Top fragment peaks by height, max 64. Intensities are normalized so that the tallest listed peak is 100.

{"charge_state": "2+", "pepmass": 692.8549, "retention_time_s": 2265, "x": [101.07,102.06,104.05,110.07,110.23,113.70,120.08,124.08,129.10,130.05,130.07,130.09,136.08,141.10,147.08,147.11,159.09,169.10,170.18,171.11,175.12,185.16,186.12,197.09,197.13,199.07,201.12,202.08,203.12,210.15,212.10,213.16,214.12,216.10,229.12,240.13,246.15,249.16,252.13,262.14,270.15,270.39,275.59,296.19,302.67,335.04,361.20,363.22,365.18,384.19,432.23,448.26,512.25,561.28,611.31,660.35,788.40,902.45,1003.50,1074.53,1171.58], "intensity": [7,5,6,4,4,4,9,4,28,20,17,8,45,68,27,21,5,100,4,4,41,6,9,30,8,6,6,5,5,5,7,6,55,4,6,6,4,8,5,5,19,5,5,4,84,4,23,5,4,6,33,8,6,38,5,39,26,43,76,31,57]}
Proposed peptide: VNPATNQVEAWR
Estimated probability: 99%
Mods: none
Molecular formula: C60H93N19O19
Monoisotopic mass: 1383.6895 Da
Intensity explained: 66%
Bonds covered: 10 of 11
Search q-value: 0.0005
Observed mass: 1383.695 Da
Residues whose order the peaks leave open: V1-N2
Fragment ions: 101.07 immonium Q; 102.06 immonium E; 141.10 PA-CO internal; 159.09 immonium W; 169.10 PA internal; 175.12 y1; 186.12 a2; 197.09 b2-NH3; 201.12 VE-CO internal; 212.10 NP internal; 214.12 b2; 216.10 TN internal; 229.12 VE internal; 252.13 PAT-H2O internal; 270.15 PAT internal; 361.20 y2; 365.18 b4-NH3; 384.19 NPAT internal; 432.23 y3; 512.25 PATNQ internal; 561.28 y4; 611.31 PATNQV internal; 660.35 y5; 788.40 y6; 902.45 y7; 1003.50 y8; 1074.53 y9; 1171.58 y10

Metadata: Conditions of this sample: organism: mouse gut metagenome; material: faeces. Digestion enzyme: trypsin. The spectra come from Q Exactive HF, and fragmentation was by HCD.